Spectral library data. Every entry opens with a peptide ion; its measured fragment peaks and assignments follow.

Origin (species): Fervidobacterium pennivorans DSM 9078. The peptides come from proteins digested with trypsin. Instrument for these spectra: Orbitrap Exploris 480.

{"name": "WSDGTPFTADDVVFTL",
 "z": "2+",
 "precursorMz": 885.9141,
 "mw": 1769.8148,
 "peak_list": [[120.0806, 100, "imm F"], [233.1492, 75, "y2"], [249.1229, 46, "int FT"], [221.1282, 37, "int FT-CO"], [647.2654, 36, "int PFTADD"], [159.0912, 29, "imm W"], [1193.4675, 28, "b11"], [746.3315, 22], [226.5677, 20], [529.2028, 16, "b5-H2O"], [1292.5347, 16, "b12"], [532.2377, 15, "int PFTAD"], [845.4009, 14], [226.5343, 14], [362.2067, 14, "y3-H2O"], [176.1068, 13], [1274.5223, 13, "b12-H2O"], [215.1392, 13, "y2-H2O"], [132.1016, 13, "y1"], [629.2568, 12], [547.2133, 11, "b5"], [346.1744, 10, "int TPF"], [728.3189, 10], [187.1433, 10], [380.2179, 9, "y3"], [718.3387, 9], [601.2682, 8], [245.1274, 8, "int PF"], [219.1485, 8, "int VF-CO"], [330.1314, 7, "int DDV"], [1391.6237, 7, "b13"], [401.1609, 7], [773.3279, 7, "b7-H2O"], [136.0753, 6], [1175.4601, 6, "b11-H2O"], [247.1433, 6, "int VF"], [231.1117, 6, "int FT-H2O"], [502.2092, 6], [343.1241, 6], [130.0652, 6], [827.3888, 5], [1178.5801, 5], [1373.6038, 5, "b13-H2O"], [217.1326, 5, "int PF-CO"], [791.3492, 5, "b7"], [874.3802, 5, "b8-H2O"], [274.1168, 5, "b2"], [500.2306, 5], [328.1649, 5, "int TPF-H2O"], [945.4084, 5, "b9-H2O"], [519.2188, 5, "a5"], [501.2111, 5], [484.1902, 4], [348.1912, 4, "int VFT"], [583.2554, 4], [361.1343, 4, "int SDGT"], [417.2165, 4], [992.4744, 4], [403.1442, 4, "int TADD"], [399.2046, 4], [257.0905, 4], [243.1325, 4], [511.1930, 4], [201.1227, 4], [302.0984, 4, "int ADD"], [461.2756, 3, "y4-H2O"], [588.2388, 3], [893.3928, 3], [473.2085, 3], [875.3675, 3], [354.1086, 3], [1176.4482, 3], [829.3810, 3], [847.3909, 3], [1362.6450, 3], [514.2289, 3], [1134.4998, 3], [1256.5253, 3], [330.1769, 3], [159.0756, 3, "int GT"], [892.3923, 3, "b8"], [325.1140, 3], [1078.4570, 3, "b10"], [1035.5109, 3], [1001.4426, 3], [1247.5305, 3], [963.4333, 3, "b9"], [185.1641, 3], [344.1980, 3], [700.3332, 3], [503.2000, 3], [186.0905, 3], [429.2003, 3, "int DDVV"], [512.1772, 3], [262.1526, 2], [1264.5460, 2, "a12"], [1207.5621, 2], [587.2484, 2], [1003.4847, 2], [199.1441, 2, "int VV"]]}
P(correct): 99%